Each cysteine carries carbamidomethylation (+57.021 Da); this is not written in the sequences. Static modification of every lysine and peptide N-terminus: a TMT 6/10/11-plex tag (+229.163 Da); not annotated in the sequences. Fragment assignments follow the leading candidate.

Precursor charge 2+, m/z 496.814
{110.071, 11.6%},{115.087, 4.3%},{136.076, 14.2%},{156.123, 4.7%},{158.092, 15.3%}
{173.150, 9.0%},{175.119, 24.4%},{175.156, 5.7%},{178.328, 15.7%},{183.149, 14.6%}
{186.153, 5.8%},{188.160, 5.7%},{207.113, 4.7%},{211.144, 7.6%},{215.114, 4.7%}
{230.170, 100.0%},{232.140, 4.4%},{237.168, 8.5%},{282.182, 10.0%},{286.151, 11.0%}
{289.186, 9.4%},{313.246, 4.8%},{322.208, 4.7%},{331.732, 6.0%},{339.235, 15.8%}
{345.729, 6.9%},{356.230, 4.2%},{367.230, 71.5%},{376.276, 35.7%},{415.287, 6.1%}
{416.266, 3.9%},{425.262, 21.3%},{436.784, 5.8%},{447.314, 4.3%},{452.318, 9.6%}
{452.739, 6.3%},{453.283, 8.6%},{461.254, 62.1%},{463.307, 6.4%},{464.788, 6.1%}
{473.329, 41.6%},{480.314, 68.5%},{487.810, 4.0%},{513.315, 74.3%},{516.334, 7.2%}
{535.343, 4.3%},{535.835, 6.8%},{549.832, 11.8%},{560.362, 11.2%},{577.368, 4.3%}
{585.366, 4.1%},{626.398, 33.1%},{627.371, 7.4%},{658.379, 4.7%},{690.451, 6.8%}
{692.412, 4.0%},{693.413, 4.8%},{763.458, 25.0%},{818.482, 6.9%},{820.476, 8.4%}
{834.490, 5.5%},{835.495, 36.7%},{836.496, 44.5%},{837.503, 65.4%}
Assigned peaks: 175.119 y1 +R, 232.140 y2 +G, 416.266 y4 +IA, 513.315 y5 +P, 626.398 y6 +I, 367.230 b1 +H, 480.314 b2 +I, 577.368 b3 +P, 690.451 b4 +I, 345.729 b4++, 158.092 y1-NH3, 215.114 y2-NH3, 286.151 y3-NH3, 339.235 a1, 452.318 a2, 487.810 p-H2O++, 282.182 int(PIA), 110.071 imm H, 230.170 intact tag
Likeliest peptide: HIPIAGR
Estimated confidence: fairly high, 95%
Alternative assignments: -
Modified residues: only the fixed ones | Elemental formula: C42[13C]4H78N13[15N]O10 | Calculated monoisotopic mass: 991.6130 Da | Cleavages seen: 6 of 6 | Neutral mass: 991.613 Da

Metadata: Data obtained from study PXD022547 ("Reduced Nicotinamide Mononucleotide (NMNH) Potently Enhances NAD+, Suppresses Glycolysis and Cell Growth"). The sample under study is from Homo sapiens. The sample: material: cultured cells. enzyme=trypsin. The mass spectrometer used was Orbitrap Fusion Lumos, with HCD as the fragmentation method.